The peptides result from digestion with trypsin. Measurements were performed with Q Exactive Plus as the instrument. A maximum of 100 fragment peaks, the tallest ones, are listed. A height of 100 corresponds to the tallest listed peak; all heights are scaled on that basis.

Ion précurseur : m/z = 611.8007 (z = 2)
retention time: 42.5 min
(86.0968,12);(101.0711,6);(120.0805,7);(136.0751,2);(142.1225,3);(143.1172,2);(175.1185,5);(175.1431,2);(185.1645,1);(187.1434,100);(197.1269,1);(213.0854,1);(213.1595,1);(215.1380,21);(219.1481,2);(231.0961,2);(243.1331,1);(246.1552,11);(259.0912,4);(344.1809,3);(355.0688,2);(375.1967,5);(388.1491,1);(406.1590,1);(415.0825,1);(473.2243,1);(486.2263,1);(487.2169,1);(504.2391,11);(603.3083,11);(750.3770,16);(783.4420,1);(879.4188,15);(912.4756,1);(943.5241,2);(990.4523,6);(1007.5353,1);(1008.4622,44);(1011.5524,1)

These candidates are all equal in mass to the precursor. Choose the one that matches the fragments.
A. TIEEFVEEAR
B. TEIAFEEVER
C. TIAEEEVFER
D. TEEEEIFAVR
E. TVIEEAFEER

A = TIEEFVEEAR. In terms of matched b and y ions, the counts are 11 for A, 4 for B, 3 for C, 2 for D and 1 for E.

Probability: 99%
Interpreted peaks:
- 175.1185: y1
- 246.1552: y2
- 375.1967: y3
- 504.2391: y4
- 603.3083: y5
- 750.3770: y6
- 879.4188: y7
- 1008.4622: y8
- 215.1380: b2
- 344.1809: b3
- 473.2243: b4
- 486.2263: y4-H2O
- 487.2169: y4-NH3
- 990.4523: y8-H2O
- 197.1269: b2-H2O
- 187.1434: a2
- 231.0961: internal EE-CO
- 243.1331: internal IE
- 259.0912: internal EE
- 388.1491: internal EEF-H2O
- 406.1590: internal EEF
- 86.0968: immonium L/I
- 120.0805: immonium F